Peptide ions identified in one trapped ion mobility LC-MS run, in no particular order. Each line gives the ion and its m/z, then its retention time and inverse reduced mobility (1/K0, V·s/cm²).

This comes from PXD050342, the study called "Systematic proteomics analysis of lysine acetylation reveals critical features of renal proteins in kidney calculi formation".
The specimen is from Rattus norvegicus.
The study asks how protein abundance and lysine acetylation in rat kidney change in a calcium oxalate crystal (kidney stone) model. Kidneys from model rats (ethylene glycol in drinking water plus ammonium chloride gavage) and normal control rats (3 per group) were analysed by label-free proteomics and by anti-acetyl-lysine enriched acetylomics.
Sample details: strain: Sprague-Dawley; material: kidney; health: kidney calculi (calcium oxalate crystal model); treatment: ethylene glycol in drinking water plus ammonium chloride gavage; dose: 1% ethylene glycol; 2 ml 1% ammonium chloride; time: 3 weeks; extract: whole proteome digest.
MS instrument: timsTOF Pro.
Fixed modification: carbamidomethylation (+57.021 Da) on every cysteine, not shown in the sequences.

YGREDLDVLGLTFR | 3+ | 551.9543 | 71.2 min | 0.825
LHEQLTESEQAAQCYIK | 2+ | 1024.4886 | 36.5 min | 1.191
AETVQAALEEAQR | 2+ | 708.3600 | 38.4 min | 0.998
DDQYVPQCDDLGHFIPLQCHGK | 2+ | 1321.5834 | 60.0 min | 1.343
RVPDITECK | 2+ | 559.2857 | 13.9 min | 0.905
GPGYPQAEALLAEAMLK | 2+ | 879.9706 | 79.8 min | 1.158
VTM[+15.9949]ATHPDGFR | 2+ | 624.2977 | 10.4 min | 0.960
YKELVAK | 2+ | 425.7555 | 9.0 min | 0.806
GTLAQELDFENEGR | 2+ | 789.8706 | 53.5 min | 1.060
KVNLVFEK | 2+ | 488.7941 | 26.8 min | 0.860
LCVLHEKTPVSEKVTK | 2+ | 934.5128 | 18.3 min | 1.179
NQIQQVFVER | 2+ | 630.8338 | 38.4 min | 0.969
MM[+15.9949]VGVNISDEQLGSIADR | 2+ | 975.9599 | 60.3 min | 1.184
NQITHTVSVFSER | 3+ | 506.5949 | 35.3 min | 0.778
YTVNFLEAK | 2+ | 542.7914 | 49.6 min | 0.895
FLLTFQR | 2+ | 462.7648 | 58.5 min | 0.833
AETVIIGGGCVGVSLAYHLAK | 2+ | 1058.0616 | 69.1 min | 1.359
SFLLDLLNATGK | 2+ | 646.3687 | 80.9 min | 0.971
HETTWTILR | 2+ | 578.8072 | 37.7 min | 0.927
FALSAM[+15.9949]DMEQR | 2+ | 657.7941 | 39.4 min | 0.971
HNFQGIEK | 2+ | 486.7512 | 9.9 min | 0.868
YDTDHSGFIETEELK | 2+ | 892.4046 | 38.6 min | 1.132
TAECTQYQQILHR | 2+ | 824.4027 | 28.3 min | 1.124
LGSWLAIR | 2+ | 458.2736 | 57.4 min | 0.815
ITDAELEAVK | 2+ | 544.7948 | 29.4 min | 0.918
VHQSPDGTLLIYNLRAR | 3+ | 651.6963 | 33.4 min | 0.920
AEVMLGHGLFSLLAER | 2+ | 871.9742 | 79.1 min | 1.171
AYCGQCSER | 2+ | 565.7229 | 6.7 min | 0.873
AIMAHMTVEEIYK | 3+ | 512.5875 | 45.8 min | 0.826
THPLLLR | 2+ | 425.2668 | 18.9 min | 0.830
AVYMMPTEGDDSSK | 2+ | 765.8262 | 33.8 min | 1.089
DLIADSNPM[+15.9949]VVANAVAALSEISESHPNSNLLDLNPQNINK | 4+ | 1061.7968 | 85.2 min | 1.026
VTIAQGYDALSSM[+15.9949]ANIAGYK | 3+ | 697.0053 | 77.8 min | 0.981
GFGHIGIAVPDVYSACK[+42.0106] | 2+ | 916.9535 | 61.5 min | 1.150
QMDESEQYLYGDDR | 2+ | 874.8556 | 32.2 min | 1.094
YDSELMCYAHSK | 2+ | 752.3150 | 28.9 min | 1.081
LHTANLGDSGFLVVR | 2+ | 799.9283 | 53.0 min | 1.091
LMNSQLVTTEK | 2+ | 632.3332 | 26.9 min | 0.967
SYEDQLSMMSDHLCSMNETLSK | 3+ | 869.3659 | 65.5 min | 1.004
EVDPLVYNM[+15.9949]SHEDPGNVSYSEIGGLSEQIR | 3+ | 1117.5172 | 67.2 min | 1.096
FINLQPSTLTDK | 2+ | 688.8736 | 53.0 min | 1.013
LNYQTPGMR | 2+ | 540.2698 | 23.6 min | 0.871
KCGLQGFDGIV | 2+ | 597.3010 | 55.4 min | 0.936
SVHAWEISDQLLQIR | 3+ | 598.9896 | 70.6 min | 0.886
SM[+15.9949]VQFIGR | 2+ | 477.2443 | 27.0 min | 0.827
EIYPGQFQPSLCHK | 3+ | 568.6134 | 42.1 min | 0.891
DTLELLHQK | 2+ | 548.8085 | 33.0 min | 0.924
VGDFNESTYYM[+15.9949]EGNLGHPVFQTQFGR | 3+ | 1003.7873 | 62.6 min | 1.080
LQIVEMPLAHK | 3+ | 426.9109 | 51.7 min | 0.778
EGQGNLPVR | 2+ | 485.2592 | 14.4 min | 0.840
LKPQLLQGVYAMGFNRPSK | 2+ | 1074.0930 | 58.4 min | 1.302
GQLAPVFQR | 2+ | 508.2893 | 36.1 min | 0.857
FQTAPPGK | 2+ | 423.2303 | 11.1 min | 0.779